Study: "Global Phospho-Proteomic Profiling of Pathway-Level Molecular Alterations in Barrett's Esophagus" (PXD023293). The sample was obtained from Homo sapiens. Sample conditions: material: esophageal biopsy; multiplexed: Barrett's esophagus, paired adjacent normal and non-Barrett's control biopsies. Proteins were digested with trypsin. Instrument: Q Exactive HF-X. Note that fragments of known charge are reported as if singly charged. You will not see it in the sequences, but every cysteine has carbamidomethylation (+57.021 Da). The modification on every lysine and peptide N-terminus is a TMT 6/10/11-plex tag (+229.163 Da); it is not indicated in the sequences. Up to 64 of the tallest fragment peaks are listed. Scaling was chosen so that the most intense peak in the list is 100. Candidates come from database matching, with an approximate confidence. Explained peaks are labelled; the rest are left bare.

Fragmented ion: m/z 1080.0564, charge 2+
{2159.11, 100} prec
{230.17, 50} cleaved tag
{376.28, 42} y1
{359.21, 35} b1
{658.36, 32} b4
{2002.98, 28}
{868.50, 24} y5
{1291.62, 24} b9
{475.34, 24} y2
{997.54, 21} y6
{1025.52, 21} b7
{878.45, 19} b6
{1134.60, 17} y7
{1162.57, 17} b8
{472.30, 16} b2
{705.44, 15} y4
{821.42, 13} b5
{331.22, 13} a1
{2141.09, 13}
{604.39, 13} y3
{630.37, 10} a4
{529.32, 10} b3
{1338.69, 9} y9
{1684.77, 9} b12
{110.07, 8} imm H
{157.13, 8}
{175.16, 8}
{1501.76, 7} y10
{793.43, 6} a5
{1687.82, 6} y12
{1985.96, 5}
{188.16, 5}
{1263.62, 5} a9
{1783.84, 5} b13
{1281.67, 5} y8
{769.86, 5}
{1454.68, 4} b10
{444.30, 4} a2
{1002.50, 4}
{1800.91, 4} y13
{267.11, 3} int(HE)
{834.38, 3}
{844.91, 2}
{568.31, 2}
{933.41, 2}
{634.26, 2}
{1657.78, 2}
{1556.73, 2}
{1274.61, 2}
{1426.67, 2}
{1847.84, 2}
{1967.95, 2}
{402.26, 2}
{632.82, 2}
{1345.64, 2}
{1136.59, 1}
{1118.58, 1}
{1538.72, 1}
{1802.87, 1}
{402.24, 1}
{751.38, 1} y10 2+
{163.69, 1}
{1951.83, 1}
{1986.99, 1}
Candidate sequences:
  ELGEYGFHEYTEVK - very strong
PTMs: only the fixed ones
Theoretical neutral mass: 2158.0988 Da
Precursor mass error: -0.3 ppm
Matched intensity: 84%
Backbone bonds with an ion: 13 of 13